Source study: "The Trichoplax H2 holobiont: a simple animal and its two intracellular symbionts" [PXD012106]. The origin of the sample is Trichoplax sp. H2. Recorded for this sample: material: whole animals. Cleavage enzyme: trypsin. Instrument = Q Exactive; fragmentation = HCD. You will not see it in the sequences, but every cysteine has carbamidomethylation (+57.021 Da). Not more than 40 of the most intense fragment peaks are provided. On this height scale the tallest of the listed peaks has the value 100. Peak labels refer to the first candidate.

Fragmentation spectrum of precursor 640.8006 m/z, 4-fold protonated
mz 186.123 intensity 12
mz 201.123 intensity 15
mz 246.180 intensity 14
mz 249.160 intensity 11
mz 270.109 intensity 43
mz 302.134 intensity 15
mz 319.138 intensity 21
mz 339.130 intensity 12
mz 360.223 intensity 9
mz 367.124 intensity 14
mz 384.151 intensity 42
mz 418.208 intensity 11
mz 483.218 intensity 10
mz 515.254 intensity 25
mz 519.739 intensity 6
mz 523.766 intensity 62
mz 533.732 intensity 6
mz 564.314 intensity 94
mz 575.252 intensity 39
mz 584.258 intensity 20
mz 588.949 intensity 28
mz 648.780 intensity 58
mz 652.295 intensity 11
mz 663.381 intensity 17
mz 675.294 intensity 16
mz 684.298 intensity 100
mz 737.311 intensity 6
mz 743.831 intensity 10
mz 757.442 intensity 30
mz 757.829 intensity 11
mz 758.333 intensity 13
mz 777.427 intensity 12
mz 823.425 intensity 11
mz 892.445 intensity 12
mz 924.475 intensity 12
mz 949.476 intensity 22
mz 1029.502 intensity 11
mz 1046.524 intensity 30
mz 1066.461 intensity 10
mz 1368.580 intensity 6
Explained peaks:
* 684.298 = b12^2
* 564.314 = y5
* 523.766 = y10^2
* 648.780 = b11^2
* 270.109 = int PGD
* 384.151 = int PGDN
* 575.252 = b10-H2O^2
* 1046.524 = y10
* 515.254 = y10-NH3^2
* 949.476 = y9
* 319.138 = int GFN
* 584.258 = b10^2
* 663.381 = y6
* 675.294 = b12-H2O^2
* 302.134 = int TEA
* 201.123 = int SL
* 246.180 = y2
* 758.333 = b13^2+i
* 777.427 = y7
* 892.445 = y8
* 1029.502 = y10-NH3
* 757.829 = b13^2
* 418.208 = int NVGF
* 1066.461 = b9
* 483.218 = int PGDNV
* 360.223 = y3
* 533.732 = b9^2
Proposed peptide: SVEM(ox)HHESLTEAFPGDNVGFNVK
Certainty: 0.99
Molecular formula: C111H166N30O38S
Theoretical neutral mass: 2559.1700 Da
Mass error: +1.3 ppm
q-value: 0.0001
Precursor neutral mass: 2559.173 Da
Residues whose order the peaks leave open: S1-L9, G19-F20, V22-K23